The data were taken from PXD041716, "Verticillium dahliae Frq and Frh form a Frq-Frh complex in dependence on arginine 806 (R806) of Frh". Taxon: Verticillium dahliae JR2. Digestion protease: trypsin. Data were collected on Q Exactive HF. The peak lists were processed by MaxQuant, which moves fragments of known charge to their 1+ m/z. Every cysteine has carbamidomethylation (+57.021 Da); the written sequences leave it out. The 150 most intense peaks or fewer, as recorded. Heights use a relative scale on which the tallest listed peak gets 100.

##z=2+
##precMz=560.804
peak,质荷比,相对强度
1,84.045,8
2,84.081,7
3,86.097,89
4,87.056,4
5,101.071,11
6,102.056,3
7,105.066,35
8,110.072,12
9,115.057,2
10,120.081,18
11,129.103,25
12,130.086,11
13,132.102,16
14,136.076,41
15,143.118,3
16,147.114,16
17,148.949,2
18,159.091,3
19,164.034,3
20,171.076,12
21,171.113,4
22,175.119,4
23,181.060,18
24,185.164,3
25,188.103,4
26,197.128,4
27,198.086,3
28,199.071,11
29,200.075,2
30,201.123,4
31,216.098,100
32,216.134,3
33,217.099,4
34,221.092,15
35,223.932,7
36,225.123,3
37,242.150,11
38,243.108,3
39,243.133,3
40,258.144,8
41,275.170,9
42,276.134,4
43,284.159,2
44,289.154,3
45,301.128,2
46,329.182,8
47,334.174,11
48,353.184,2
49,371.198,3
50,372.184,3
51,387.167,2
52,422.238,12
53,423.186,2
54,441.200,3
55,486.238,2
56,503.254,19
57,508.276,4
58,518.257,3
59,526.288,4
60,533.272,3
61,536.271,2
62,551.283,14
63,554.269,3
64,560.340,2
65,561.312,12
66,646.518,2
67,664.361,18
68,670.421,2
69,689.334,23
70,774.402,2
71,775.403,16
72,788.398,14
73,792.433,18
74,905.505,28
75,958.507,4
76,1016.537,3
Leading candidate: SQIQIEFQK
Confidence: high
Other possibilities: none
Mods: none
Molecular formula: C50H81N13O16
Explained intensity: 59%
Cleavages seen: 7 of 8
Neutral mass: 1119.593 Da
Termini: one end was not made by the enzyme
Residues whose order the peaks leave open: S1-Q2
Explained peaks: imm(E-H2O) 84.05, imm(K-NH3) 84.08, imm(L/I) 86.10, imm(Q) 101.07, imm(E) 102.06, imm(F) 120.08, y1-H2O 129.10, y1-NH3 130.09, y1 147.11, a2 188.10, b2-H2O 198.09, b2-NH3 199.07, b2-NH3 iso1 200.08, b2 216.10, b2 iso1 217.10, int. IE-H2O 225.12, int. QI 242.15, int. IE 243.13, y2-NH3 258.14, y2 275.17, int. FQ 276.13, b3 329.18, y3 422.24, y8-H2O++ 508.28, y4-H2O 533.27, y4 551.28, y5 664.36, y6-H2O 774.40, y6-NH3 775.40, y6 792.43, y7 905.51, y8-NH3 1016.54